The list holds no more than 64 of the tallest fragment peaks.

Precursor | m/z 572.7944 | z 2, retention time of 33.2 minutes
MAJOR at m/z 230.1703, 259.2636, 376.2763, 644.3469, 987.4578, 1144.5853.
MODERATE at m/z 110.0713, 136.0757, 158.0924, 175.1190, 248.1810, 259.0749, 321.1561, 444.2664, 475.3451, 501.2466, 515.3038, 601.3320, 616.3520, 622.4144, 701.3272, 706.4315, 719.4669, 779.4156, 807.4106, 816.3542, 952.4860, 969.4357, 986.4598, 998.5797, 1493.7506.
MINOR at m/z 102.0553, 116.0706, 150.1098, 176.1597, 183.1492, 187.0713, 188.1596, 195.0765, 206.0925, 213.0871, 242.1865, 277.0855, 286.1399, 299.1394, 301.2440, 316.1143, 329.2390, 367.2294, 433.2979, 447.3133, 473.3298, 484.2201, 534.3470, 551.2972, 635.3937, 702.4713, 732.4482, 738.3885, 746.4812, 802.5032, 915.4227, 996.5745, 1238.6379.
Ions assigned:
- y1 +R, 175.1190
- y3 +YY, 501.2466
- y5 +AE, 701.3272
- y6 +D, 816.3542
- b1 +[+229.1629]-V, 329.2390
- b2 +D, 444.2664
- b3 +A, 515.3038
- b4 +E, 644.3469
- b5 +Y, 807.4106
- y1-NH3, 158.0924
- y2-NH3, 321.1561
- y3-NH3, 484.2201
- a1, 301.2440
- a4, 616.3520
- a5, 779.4156
- parent, 1144.5853
- int(DAE), 316.1143
- immonium E, 102.0553
- immonium Y, 136.0757
- intact tag, 230.1703
Ranking: {"[+229.1629]-VDAEYYR": 0.99}
PTMs: a TMT 6/10/11-plex tag on the N-terminus | Molecular formula: C49[13C]4H78N11[15N]O16 | Precursor error: -1.8 ppm | Species: Bacillus subtilis | Measured neutral mass: 1143.574 Da | Order not shown by the fragments: none

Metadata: The sample under study is from Bacillus subtilis PY79. The sample: strain: PY79; material: mature spores; extract: high pH reversed-phase peptide fraction; fraction: 2. The peptides come from proteins digested with trypsin. The data come from Orbitrap Fusion.